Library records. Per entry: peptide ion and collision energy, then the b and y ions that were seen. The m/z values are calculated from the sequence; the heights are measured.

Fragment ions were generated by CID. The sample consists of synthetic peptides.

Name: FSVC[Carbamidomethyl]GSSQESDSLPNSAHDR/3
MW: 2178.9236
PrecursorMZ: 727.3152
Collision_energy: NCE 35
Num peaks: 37
214.106 1 y3^2
235.108 1 b2
290.146 2 y2
293.141 1 y5^2
334.176 1 b3
350.162 1 y6^2
398.688 13 y7^2
427.205 5 y3
455.230 4 y8^2
494.207 6 b4
498.242 6 y4
551.228 3 b5
556.260 5 y10^2
585.274 9 y5
638.260 13 b6
664.297 13 y12^2
699.317 18 y6
771.843 10 y14^2
796.370 32 y7
815.359 16 y15^2
843.869 84 y16^2
853.351 4 b8
909.454 3 y8
923.885 100 y17^2
973.419 40 y18^2
982.393 3 b9
996.486 6 y9
1003.413 5 b19^2
1016.935 19 y19^2
1069.426 2 b10
1111.513 2 y10
1184.452 3 b11
1198.545 2 y11
1271.484 1 b12
1327.587 1 y12
1384.568 2 b13
1753.733 1 b17

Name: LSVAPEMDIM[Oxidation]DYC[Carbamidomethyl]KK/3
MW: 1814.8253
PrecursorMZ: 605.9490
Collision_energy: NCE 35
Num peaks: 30
201.123 5 b2
218.123 1 y3^2
275.208 1 y2
299.655 1 y4^2
300.192 2 b3
357.168 1 y5^2
371.229 6 b4
430.686 1 y6^2
435.238 1 y3
468.282 1 b5
487.228 1 y7^2
597.324 2 b6
610.261 1 y9^2
674.783 1 y10^2
713.329 1 y5
723.309 30 y11^2
728.365 1 b7
808.362 100 y13^2
835.367 1 b14^2
843.392 3 b8
851.878 28 y14^2
860.364 1 y6
956.476 1 b9
973.448 1 y7
1088.475 1 y8
1103.511 1 b10
1218.538 1 b11
1219.516 1 y9
1348.558 1 y10
1445.611 1 y11

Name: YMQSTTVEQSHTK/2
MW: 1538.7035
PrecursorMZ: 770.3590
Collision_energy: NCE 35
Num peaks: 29
248.160 7 y2
295.111 11 b2
365.180 1 y6^2
385.219 10 y3
423.170 28 b3
465.238 7 y8^2
472.251 32 y4
510.202 7 b4
559.278 2 y10^2
600.310 31 y5
611.249 12 b5
623.307 63 y11^2
646.782 1 b11^2
688.827 13 y12^2
697.306 2 b12^2
712.297 18 b6
729.353 95 y6
811.365 8 b7
828.421 58 y7
929.469 100 y8
940.408 11 b8
1030.516 59 y9
1068.467 10 b9
1117.548 99 y10
1155.499 6 b10
1245.607 25 y11
1292.558 17 b11
1376.647 3 y12
1393.605 12 b12

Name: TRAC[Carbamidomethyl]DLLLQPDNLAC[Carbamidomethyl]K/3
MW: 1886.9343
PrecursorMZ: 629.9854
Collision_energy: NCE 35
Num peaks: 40
245.116 1 b4^2
246.136 1 y4^2
258.156 2 b2
303.157 1 y5^2
307.143 3 y2
329.193 1 b3
359.171 1 b6^2
360.671 1 y6^2
378.181 4 y3
409.197 46 y7^2
415.713 11 b7^2
472.255 63 b8^2
473.227 19 y8^2
489.224 1 b4
491.265 2 y4
529.769 14 y9^2
536.284 86 b9^2
584.811 3 b10^2
586.311 5 y10^2
604.251 3 b5
605.308 7 y5
642.324 1 b11^2
700.366 1 y12^2
717.335 8 b6
720.334 2 y6
780.381 1 y13^2
791.406 10 b14^2
815.900 5 y14^2
817.387 100 y7
830.419 32 b7
871.422 12 b15^2
893.951 1 y15^2
943.503 13 b8
945.446 20 y8
1058.530 3 y9
1071.562 14 b9
1168.614 1 b10
1171.614 1 y10
1284.698 1 y11
1397.684 1 b12

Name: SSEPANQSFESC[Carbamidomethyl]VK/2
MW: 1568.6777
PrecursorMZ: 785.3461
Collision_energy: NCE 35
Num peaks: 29
246.181 1 y2
304.114 1 b3
401.167 1 b4
406.212 1 y3
428.697 1 y7^2
472.204 1 b5
492.726 1 y8^2
493.244 5 y4
549.748 1 y9^2
585.266 1 y10^2
586.247 1 b6
622.286 4 y5
633.793 100 y11^2
698.314 8 y12^2
714.305 3 b7
741.830 1 y13^2
769.355 4 y6
801.337 1 b8
856.387 13 y7
948.406 1 b9
984.445 5 y8
1077.448 3 b10
1098.488 6 y9
1164.480 1 b11
1169.526 1 y10
1266.578 11 y11
1324.511 1 b12
1395.621 1 y12
1423.579 2 b13

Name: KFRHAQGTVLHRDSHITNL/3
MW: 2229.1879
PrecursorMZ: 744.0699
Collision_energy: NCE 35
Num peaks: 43
246.145 3 y2
276.171 1 b2
285.169 1 b4^2
347.193 8 y3
384.717 3 b6^2
413.228 1 b7^2
432.272 2 b3
460.277 2 y4
463.751 3 b8^2
478.251 1 y8^2
513.286 11 b9^2
546.781 5 y9^2
569.828 25 b10^2
597.336 6 y5
603.323 2 y10^2
638.357 19 b11^2
640.368 2 b5
652.857 5 y11^2
684.367 13 y6
703.381 3 y12^2
716.408 15 b12^2
768.426 1 b6
773.921 63 b13^2
795.921 1 y14^2
799.394 3 y7
817.437 5 b14^2
825.448 3 b7
831.440 2 y15^2
885.967 78 b15^2
899.969 6 y16^2
942.509 100 b16^2
955.496 8 y8
978.020 2 y17^2
993.032 4 b17^2
1025.564 5 b9
1051.554 5 y18^2
1092.554 10 y9
1138.648 4 b10
1205.639 5 y10
1275.707 1 b11
1304.707 1 y11
1462.776 1 y13
1546.835 1 b13

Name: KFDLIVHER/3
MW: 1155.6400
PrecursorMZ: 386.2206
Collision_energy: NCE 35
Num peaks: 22
175.119 6 y1
196.102 1 b3^2
221.114 31 y3^2
270.648 29 y4^2
276.171 1 b2
304.162 19 y2
309.186 1 b5^2
327.190 5 y5^2
358.721 2 b6^2
383.732 3 y6^2
391.198 3 b3
427.250 3 b7^2
441.220 100 y3
441.246 100 y7^2
504.282 11 b4
540.289 52 y4
617.366 20 b5
653.373 7 y5
716.434 4 b6
766.457 2 y6
853.493 1 b7
881.484 1 y7

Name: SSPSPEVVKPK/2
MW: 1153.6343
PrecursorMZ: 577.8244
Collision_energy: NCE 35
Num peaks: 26
175.071 1 b2
244.166 4 y2
272.124 1 b3
285.702 1 y5^2
350.224 1 y6^2
359.156 2 b4
372.261 4 y3
398.750 19 y7^2
442.266 2 y8^2
456.209 1 b5
456.245 1 b9^2
471.329 3 y4
490.792 100 y9^2
504.772 1 b10^2
534.308 4 y10^2
570.397 2 y5
585.251 1 b6
684.320 1 b7
699.440 1 y6
783.388 2 b8
796.493 27 y7
883.525 4 y8
911.483 2 b9
980.578 8 y9
1008.536 1 b10
1067.609 1 y10

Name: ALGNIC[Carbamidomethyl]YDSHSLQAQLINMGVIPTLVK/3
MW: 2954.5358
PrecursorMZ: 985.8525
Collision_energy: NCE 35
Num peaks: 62
279.186 1 y5^2
356.193 1 b4
359.265 4 y3
385.263 1 y7^2
460.313 2 y4
469.277 1 b5
479.294 1 y9^2
536.315 1 y10^2
557.366 74 y5
566.248 1 b10^2
609.764 1 b11^2
629.308 1 b6
666.306 1 b12^2
670.450 34 y6
713.429 1 y13^2
730.335 6 b13^2
748.947 1 y14^2
765.854 6 b14^2
769.518 12 y7
792.371 1 b7
812.976 1 y15^2
826.540 63 y8
829.883 26 b15^2
869.518 2 y16^2
886.425 58 b16^2
907.398 2 b8
913.034 1 y17^2
942.967 37 b17^2
957.580 17 y9
994.430 1 b9
999.989 10 b18^2
1025.080 1 y19^2
1065.509 100 b19^2
1071.623 36 y10
1082.593 1 y20^2
1094.020 18 b20^2
1131.489 1 b10
1143.554 75 b21^2
1164.125 1 y21^2
1184.707 25 y11
1218.521 1 b11
1244.140 2 y22^2
1248.622 2 b23^2
1297.791 7 y12
1299.146 12 b24^2
1300.682 3 y23^2
1331.605 4 b12
1355.688 11 b25^2
1357.704 1 y24^2
1405.222 28 b26^2
1425.850 2 y13
1442.757 1 y26^2
1459.663 4 b13
1496.887 1 y14
1530.701 3 b14
1624.945 1 y15
1658.759 2 b15
1738.030 1 y16
1771.843 1 b16
1825.062 1 y17
1884.927 2 b17
1998.970 1 b18

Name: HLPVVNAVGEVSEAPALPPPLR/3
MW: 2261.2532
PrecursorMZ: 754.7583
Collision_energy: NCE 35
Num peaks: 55
224.139 1 b4^2
241.658 1 y4^2
251.150 1 b2
288.203 1 y2
290.184 5 y5^2
346.726 1 y6^2
348.203 1 b3
366.214 1 b7^2
382.245 1 y7^2
385.256 1 y3
415.748 1 b8^2
430.771 12 y8^2
444.259 1 b9^2
447.271 1 b4
466.290 3 y9^2
482.309 4 y4
508.780 2 b10^2
530.811 1 y10^2
546.340 1 b5
558.314 5 b11^2
574.327 1 y11^2
579.361 100 y5
601.830 3 b12^2
623.861 1 y12^2
660.383 1 b6
666.351 3 b13^2
688.383 4 y13^2
692.445 8 y6
701.870 59 b14^2
716.893 1 y14^2
731.420 1 b7
750.396 1 b15^2
763.482 1 y7
766.428 1 y15^2
830.488 3 b8
858.968 1 y17^2
860.535 41 y8
887.510 1 b9
890.983 5 b18^2
908.502 1 y18^2
931.572 6 y9
939.510 1 b19^2
1016.552 2 b10
1060.615 2 y10
1063.104 1 y21^2
1115.621 3 b11
1147.647 2 y11
1202.653 1 b12
1246.715 1 y12
1331.695 2 b13
1375.758 1 y13
1402.733 7 b14
1432.779 1 y14
1570.822 1 b16
1683.906 2 b17

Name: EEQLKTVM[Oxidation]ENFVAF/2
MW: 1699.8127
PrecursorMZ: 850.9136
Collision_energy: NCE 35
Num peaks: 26
336.192 3 y3
387.151 3 b3
483.260 5 y4
500.235 9 b4
552.766 2 b9^2
597.303 5 y5
601.300 5 y10^2
609.787 11 b10^2
628.330 10 b5
683.321 90 b11^2
726.346 4 y6
729.378 3 b6
732.856 100 b12^2
768.374 88 b13^2
786.392 4 y13^2
828.446 26 b7
873.381 8 y7
972.450 3 y8
975.482 9 b8
1073.497 8 y9
1104.524 13 b9
1201.592 4 y10
1218.567 13 b10
1314.676 3 y11
1365.635 13 b11
1464.704 8 b12

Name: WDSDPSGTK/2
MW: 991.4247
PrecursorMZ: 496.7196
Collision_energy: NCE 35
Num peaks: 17
147.113 3 y1
245.137 1 y5^2
248.160 2 y2
302.114 37 b2
305.182 5 y3
346.167 1 y7^2
389.146 5 b3
392.214 2 y4
489.267 58 y5
504.173 4 b4
601.225 1 b5
604.294 10 y6
688.257 1 b6
691.326 100 y7
745.279 1 b7
806.353 17 y8
846.326 2 b8

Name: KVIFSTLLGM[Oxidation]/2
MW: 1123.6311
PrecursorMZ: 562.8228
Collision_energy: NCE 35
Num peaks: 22
166.053 6 y1
223.075 40 y2
228.171 3 b2
288.181 1 b5^2
336.159 29 y3
338.705 1 b6^2
341.255 31 b3
395.247 1 b7^2
449.243 15 y4
451.789 1 b8^2
480.300 1 b9^2
488.323 48 b4
550.291 28 y5
575.355 22 b5
637.323 45 y6
676.403 15 b6
784.391 59 y7
789.487 46 b7
897.475 12 y8
902.571 100 b8
959.592 28 b9
996.543 1 y9

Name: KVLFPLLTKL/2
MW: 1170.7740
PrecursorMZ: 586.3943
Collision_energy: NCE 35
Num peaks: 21
228.171 10 b2
260.197 17 y2
293.192 1 b5^2
341.255 13 b3
361.245 18 y3
406.276 1 b7^2
416.271 2 y7^2
456.799 4 b8^2
472.813 1 y8^2
474.329 10 y4
488.323 59 b4
520.847 12 b9^2
522.347 1 y9^2
684.465 89 y6
698.460 13 b6
811.544 54 b7
831.534 53 y7
912.592 73 b8
944.618 100 y8
1040.687 6 b9
1043.686 74 y9